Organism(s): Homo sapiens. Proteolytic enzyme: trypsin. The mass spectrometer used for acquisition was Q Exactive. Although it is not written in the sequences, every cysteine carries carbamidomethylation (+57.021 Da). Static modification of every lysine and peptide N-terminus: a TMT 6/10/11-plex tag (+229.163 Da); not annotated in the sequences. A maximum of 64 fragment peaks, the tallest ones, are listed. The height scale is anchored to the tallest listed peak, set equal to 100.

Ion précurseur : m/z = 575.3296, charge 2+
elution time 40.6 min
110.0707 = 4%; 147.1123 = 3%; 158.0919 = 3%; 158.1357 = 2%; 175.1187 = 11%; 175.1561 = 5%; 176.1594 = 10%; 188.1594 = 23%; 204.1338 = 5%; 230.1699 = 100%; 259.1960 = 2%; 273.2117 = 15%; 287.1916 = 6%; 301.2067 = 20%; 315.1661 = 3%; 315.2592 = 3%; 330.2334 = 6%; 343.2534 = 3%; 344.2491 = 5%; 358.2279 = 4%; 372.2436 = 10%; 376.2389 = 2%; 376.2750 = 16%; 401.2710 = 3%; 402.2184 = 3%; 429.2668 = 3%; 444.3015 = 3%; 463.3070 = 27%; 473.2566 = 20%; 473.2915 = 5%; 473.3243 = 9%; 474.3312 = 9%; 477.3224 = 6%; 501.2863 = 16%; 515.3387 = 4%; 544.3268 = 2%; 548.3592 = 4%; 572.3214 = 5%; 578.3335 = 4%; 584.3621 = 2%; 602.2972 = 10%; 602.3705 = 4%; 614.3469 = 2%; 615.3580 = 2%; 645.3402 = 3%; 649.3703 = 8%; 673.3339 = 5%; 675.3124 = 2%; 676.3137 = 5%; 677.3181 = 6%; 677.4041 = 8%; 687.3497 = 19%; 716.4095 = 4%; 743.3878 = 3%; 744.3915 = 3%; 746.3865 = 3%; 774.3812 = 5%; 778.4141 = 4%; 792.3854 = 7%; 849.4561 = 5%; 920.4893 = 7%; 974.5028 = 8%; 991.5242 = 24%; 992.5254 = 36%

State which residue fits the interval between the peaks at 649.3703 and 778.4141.
A difference of 129.0438 is observed; it matches glutamate (E), residue mass 129.0426.

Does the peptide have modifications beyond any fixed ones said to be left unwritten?
No.

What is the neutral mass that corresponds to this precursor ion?
The neutral mass is 1148.645 Da, from (m/z − 1.00728) × 2.

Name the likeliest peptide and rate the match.
AAEADSK
Est. probability: 99%
Alternative assignments: nothing close

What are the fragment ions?
230.1699 intact tag, 273.2117 a1+, 301.2067 b1+, 344.2491 a2+, 372.2436 b2+, 376.2750 y1+, 463.3070 y2+, 473.2915 a3+, 501.2863 b3+, 544.3268 a4+, 572.3214 b4+, 578.3335 y3+, 649.3703 y4+, 687.3497 b5+, 746.3865 a6+, 774.3812 b6+, 778.4141 y5+, 849.4561 y6+

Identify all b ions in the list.
b1, b2, b3, b4, b5 and b6.

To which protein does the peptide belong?
Metastasis-associated protein MTA2 (MTA2, O94776), residues 324 to 330.